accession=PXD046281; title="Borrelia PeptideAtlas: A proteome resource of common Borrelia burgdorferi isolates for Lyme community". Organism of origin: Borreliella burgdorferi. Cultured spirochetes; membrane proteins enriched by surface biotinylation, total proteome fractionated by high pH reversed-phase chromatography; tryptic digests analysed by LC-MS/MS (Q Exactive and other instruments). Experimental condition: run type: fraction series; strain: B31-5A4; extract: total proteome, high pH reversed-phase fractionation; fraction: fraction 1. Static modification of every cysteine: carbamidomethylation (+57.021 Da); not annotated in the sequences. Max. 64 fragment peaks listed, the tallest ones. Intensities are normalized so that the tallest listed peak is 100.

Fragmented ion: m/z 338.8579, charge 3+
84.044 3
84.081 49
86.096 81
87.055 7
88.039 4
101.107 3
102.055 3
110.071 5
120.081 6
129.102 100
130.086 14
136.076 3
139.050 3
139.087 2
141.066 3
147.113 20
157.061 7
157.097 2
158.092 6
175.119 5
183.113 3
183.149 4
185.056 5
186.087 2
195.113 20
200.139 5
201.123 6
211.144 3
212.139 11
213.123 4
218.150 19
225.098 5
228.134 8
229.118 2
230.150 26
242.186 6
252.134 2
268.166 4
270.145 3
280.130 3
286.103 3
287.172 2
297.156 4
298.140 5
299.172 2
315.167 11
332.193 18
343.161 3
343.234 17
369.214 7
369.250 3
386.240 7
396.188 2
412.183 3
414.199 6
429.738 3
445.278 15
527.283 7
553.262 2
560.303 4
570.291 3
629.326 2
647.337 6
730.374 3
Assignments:
147.113: y1
218.150: y2
332.193: y3
445.278: y4
560.303: y5
299.172: b3
570.291: b6
129.102: y1-H2O
130.086: y1-NH3
200.139: y2-H2O
201.123: y2-NH3
315.167: y3-NH3
553.262: b6-NH3
343.161: N(deam)IN internal
414.199: N(deam)INA internal
84.044: immonium Q-NH3
84.081: immonium K-NH3
86.096: immonium L/I
87.055: immonium N
101.107: immonium K
Ranking:
- GLQVGN(deam)INAK 98%
Modifications: deamidation on N6 | Mass error: +1.3 ppm | Intensity explained: 61% | Residues the ladder does not order: G1-Q3, V4-G5